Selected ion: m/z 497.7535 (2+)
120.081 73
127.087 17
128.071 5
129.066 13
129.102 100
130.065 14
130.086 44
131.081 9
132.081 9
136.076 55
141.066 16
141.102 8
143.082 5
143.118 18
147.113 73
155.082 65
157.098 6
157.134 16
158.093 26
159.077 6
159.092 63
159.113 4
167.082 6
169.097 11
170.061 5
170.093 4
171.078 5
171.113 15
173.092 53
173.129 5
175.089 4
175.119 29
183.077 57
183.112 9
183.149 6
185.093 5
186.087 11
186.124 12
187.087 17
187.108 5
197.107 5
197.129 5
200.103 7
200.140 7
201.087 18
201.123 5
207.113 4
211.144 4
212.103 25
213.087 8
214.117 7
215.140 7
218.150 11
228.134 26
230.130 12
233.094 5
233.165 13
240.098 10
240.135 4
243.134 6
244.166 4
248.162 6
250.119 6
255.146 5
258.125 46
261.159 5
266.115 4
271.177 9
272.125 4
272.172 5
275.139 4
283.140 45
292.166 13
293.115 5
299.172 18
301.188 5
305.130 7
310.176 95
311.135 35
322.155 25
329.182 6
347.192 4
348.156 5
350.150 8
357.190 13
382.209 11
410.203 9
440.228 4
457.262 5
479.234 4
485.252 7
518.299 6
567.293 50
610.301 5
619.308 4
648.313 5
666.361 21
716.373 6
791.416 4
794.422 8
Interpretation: EAGAVAWYK (0.99)
Formula: C47H67N11O13 | Calculated monoisotopic mass: 993.4920 Da | Precursor mass error: +0.5 ppm | Matched intensity: 48% | Backbone bonds with an ion: 5 of 8 | Organism: Treponema denticola
Annotated peaks:
147.113,y1
310.176,y2
567.293,y4
666.361,y5
794.422,y7
201.087,b2
129.102,y1-H2O
130.086,y1-NH3
292.166,y2-H2O
479.234,y3-NH3
183.077,b2-H2O
240.098,b3-H2O
311.135,b4-H2O
410.203,b5-H2O
173.092,a2
200.103,int. AGA
228.134,int. GAV
299.172,int. AGAV
357.190,int. VAW
136.076,imm Y
159.092,imm W

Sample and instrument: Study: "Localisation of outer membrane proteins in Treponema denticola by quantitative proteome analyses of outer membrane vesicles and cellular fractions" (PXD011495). Taxon: Treponema denticola ATCC 35405. Conditions of this sample: strain: ATCC 35405. The digesting enzyme was trypsin. For these measurements the instrument was Q Exactive and fragmentation was done by HCD.